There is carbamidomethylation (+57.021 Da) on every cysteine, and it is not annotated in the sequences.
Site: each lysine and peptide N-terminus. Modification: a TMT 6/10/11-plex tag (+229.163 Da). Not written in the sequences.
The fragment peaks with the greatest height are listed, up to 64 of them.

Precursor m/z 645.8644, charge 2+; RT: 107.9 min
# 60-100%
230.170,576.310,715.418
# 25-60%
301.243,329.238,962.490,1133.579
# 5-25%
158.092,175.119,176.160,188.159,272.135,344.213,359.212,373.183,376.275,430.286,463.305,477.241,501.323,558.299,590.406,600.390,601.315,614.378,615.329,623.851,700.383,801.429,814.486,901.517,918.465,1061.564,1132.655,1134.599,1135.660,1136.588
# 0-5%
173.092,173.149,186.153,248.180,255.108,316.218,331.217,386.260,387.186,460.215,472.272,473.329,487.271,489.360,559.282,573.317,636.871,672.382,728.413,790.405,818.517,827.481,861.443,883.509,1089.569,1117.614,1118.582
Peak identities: y1 175.119 | y4 477.241 | y5 576.310 | y7 790.405 | y8 861.443 | y9 962.490 | b1 329.238 | b2 430.286 | b3 501.323 | b4 600.390 | b5 715.418 | b6 814.486 | b7 901.517 | y1-NH3 158.092 | y2-NH3 272.135 | y3-NH3 373.183 | y4-NH3 460.215 | y5-H2O 558.299 | y5-NH3 559.282 | b7-H2O 883.509 | a1 301.243 | a3 473.329 | int TA 173.092 | int TAVD 387.186 | intact tag 230.170
Peptide matches:
* VTAVDVSTNR (prob. 0.99)
Mods: only the fixed ones; Calculated mass: 1289.7142 Da; Bond coverage: 8 of 9; Protein: Heat shock 70 kDa protein 12B (HSPA12B, Q96MM6); Organism: Homo sapiens

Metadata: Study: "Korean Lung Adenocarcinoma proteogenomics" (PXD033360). The biological material was derived from Homo sapiens. The enzyme used for digestion was trypsin. The spectra come from Q Exactive, and fragmentation was by HCD.